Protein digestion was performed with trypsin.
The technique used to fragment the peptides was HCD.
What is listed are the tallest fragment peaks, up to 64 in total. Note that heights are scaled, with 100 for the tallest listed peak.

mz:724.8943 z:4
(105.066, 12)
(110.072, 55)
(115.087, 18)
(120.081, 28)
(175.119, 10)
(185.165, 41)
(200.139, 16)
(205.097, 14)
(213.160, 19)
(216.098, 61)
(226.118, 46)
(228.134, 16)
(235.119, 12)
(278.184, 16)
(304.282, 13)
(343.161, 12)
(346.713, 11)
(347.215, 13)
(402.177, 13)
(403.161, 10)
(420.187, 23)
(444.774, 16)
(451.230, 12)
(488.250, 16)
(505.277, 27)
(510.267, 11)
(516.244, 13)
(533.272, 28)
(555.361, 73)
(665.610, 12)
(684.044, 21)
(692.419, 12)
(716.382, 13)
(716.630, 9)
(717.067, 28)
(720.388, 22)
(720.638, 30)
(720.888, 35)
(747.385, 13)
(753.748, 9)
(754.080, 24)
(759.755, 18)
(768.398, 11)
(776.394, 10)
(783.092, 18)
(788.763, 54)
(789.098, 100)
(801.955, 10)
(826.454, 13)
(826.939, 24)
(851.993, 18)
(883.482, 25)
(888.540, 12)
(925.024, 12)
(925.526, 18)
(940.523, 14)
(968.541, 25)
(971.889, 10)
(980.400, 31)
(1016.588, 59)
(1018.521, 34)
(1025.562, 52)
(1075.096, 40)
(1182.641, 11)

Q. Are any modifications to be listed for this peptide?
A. Nope.

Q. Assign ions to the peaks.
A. 110.072 -> H immonium | 120.081 -> F immonium | 175.119 -> y1 | 200.139 -> int. NI-CO | 205.097 -> b2 | 216.098 -> int. TN | 228.134 -> int. NI | 235.119 -> int. HP | 278.184 -> y5²⁺ | 346.713 -> y6²⁺ | 402.177 -> b4-H2O | 403.161 -> b4-NH3 | 420.187 -> b4 | 444.774 -> y8²⁺ | 488.250 -> int. RETT | 505.277 -> a5 | 516.244 -> b5-NH3 | 533.272 -> b5 | 555.361 -> y5 | 684.044 -> y18³⁺ | 692.419 -> y6 | 717.067 -> y19³⁺ | 720.388 -> prec-H2O⁴⁺ | 720.638 -> prec-NH3⁴⁺ | 720.888 -> prec-NH3⁴⁺ 13C | 759.755 -> y20³⁺ | 788.763 -> y21³⁺ | 789.098 -> y21³⁺ 13C | 801.955 -> y14²⁺ | 826.454 -> y22³⁺ | 888.540 -> y8 | 925.024 -> y16²⁺ | 925.526 -> y16²⁺ 13C | 968.541 -> y17²⁺ | 1025.562 -> y18²⁺ | 1075.096 -> y19²⁺ | 1182.641 -> y21²⁺

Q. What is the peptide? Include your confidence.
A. {"FGTNISQVNSFVNLRETTPVHPLLGR": "near certain"}

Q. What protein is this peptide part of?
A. Zinc finger protein 202 (ZNF202, O95125), residues 370 to 395.

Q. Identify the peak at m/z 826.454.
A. It is y22³⁺ at m/z 826.454: the last 22 residues (ISQVNSFVNLRETTPVHPLLGR), charge 3+.

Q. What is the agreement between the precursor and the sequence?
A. The error is +4.3 ppm relative to the theoretical m/z of 724.8912.